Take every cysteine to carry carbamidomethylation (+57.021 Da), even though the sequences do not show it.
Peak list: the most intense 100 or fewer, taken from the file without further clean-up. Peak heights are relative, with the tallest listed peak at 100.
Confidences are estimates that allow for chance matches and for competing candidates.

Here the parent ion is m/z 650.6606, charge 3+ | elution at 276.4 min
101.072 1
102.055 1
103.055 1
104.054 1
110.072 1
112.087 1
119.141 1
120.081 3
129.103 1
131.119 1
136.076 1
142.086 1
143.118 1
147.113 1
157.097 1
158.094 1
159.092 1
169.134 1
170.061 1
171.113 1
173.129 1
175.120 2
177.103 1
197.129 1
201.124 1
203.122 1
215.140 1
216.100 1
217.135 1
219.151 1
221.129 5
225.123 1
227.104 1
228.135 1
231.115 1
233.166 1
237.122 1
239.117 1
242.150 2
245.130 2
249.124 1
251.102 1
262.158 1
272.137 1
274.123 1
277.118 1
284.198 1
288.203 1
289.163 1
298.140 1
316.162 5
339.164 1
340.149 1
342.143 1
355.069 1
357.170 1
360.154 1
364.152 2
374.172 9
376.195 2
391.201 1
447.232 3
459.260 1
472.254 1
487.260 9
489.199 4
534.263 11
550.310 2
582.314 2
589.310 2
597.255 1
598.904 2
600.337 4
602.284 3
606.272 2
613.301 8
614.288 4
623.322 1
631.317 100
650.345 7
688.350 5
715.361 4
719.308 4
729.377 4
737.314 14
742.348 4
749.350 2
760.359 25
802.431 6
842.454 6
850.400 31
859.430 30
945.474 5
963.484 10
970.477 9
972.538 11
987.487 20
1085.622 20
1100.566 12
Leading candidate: TFDPFEILQVEPSASNR
Conf.: very strong
Other candidates: nothing close
Monoisotopic mass: 1948.9531 Da
Bonds covered: 13 of 16
Source protein: DnaJ domain-containing protein (BN1205_073760, B9PKL4)
Measured neutral mass: 1948.960 Da
Order taken from the database: T1-F2, P4-E6
Peaks accounted for: 631.317 y6+, 850.400 b7+, 859.430 y8+, 760.359 y7+, 987.487 y9+, 737.314 b6+, 1100.566 y10+, 534.263 y5+, 963.484 b8+, 374.172 internal PFE, 487.260 internal PFEI, 613.301 y6-H2O+, 945.474 b8-H2O+, 316.162 y6++, 221.129 a2+, 600.337 internal PFEIL, 489.199 internal DPFE, 719.308 b6-H2O+, 742.348 y7-H2O+, 614.288 y6-NH3+, 447.232 y4+, 120.081 imm F, 364.152 b3+, 242.150 internal LQ, 175.120 y1+, 245.130 internal PF, 376.195 y3+, 249.124 b2+, 217.135 internal PF-CO, 277.118 internal FE, 289.163 y2+, 360.154 internal FDP, 228.135 internal QV, 231.115 b2-H2O+, 272.137 y2-NH3+, 101.072 imm Q, 102.055 imm E, 227.104 internal EP, 158.094 y1-NH3+, 112.087 imm R-NH3

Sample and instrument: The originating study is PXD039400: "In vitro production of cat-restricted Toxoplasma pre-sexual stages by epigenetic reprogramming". The study's record names Homo sapiens and Toxoplasma gondii RH. Sample conditions: strain: RH AP2XII-1 mAID / AP2XI-2 mAID; material: infected human foreskin fibroblast cells; genotype: AP2XII-1 and AP2XI-2 conditional double knockdown (auxin-inducible degron); treatment: indole-3-acetic acid (AP2 depletion); time: 48 h; medium: DMEM with 10% fetal bovine serum. Enzymatic digestion was performed using trypsin. Data were collected on Q Exactive HF.